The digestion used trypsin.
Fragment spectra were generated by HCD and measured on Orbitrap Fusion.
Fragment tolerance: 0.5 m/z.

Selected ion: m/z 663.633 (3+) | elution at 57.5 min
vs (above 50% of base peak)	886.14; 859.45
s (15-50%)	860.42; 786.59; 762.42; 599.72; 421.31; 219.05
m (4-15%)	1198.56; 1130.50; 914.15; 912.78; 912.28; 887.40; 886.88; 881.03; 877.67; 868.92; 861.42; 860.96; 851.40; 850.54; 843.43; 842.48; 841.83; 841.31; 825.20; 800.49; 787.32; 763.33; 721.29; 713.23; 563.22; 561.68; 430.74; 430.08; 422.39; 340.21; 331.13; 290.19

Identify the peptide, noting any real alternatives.
SMAQMIEHSDPPEDVFR, almost certain

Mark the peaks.
y3 +VFR 421.31
y6 +PED 762.42
y7 +P 859.45
y10 +HSD 1198.56
y10++ 599.72
y13++ +MIE 786.59
y14++ +Q 850.54
y15++ +A 886.14
b2 +SM 219.05
b3 +A 290.19
b10 1130.50
y7-NH3 842.48
y7-NH3 13C 843.43
y7 13C 860.42